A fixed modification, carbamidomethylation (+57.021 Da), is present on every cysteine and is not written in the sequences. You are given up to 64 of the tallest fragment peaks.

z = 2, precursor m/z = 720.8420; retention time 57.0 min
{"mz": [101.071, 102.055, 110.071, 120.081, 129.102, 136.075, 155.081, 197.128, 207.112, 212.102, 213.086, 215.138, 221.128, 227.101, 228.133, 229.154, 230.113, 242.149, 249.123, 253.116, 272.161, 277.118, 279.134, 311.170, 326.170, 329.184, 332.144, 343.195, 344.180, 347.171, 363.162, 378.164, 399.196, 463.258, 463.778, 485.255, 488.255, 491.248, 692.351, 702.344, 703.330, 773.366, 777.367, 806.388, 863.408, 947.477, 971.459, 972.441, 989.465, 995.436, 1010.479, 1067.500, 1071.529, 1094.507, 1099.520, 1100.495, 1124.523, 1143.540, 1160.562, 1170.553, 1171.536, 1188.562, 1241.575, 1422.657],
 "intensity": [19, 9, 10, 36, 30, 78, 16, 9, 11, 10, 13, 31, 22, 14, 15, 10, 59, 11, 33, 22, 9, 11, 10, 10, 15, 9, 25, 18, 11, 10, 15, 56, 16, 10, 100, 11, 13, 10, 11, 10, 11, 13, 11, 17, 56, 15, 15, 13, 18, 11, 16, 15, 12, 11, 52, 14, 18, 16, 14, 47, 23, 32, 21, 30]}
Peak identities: 253.116 [y2 +YA]; 995.436 [y8]; 1094.507 [y9 +V]; 1241.575 [y10 +F]; 347.171 [b3 +QAF]; 989.465 [b8]; 1188.562 [b10 +QA]; 971.459 [b8-H2O]; 972.441 [b8-NH3]; 1099.520 [b9-H2O]; 1100.495 [b9-NH3]; 1170.553 [b10-H2O]; 1171.536 [b10-NH3]; 101.071 [a1]; 1160.562 [a10]; 363.162 [internal QAY]; 102.055 [imm E]; 120.081 [imm F]; 136.075 [imm Y]
Sequence: QAFVEREEQAYA
Assignment confidence: 0.90
PTMs: none
Chemical formula: C63H93N17O22
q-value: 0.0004
Neutral mass: 1439.669 Da
Order taken from the database: Q1-A2, E5-E8, Q9-A10, Y11-A12

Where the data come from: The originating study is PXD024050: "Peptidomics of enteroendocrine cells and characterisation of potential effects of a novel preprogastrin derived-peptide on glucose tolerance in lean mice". The analysed material came from Mus musculus. There was no protease digestion in this experiment. Data were collected on Q Exactive.